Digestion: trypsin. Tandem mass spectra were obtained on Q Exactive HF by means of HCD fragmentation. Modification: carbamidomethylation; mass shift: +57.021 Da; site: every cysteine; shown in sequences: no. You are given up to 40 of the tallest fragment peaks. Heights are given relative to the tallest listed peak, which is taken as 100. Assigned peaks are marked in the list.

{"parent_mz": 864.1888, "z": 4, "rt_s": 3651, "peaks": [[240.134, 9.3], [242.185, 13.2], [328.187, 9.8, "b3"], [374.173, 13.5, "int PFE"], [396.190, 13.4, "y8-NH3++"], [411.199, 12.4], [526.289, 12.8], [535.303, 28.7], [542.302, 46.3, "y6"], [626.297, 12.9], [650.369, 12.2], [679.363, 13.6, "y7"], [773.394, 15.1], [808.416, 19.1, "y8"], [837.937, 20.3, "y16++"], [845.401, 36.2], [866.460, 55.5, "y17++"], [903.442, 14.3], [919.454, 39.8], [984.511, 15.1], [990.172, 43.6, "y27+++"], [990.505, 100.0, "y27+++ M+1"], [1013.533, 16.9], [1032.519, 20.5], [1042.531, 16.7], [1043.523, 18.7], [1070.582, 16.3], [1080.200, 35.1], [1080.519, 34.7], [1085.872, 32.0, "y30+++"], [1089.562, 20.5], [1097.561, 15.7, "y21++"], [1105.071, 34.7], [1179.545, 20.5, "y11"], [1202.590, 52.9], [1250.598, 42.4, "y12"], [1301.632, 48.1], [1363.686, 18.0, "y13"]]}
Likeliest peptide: VVEGTPFECLKDTFVGPTLIAFSHEHPGAAAR
Reliability: 90%
PTMs: only the fixed ones
Error: +2.1 ppm
Intensity explained: 46%
Bond coverage: 12 of 31
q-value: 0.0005
Order not fixed by the main ion series: G4-T5, P6-K11, D12-V15, P17-L19, F22-H24, P27-R32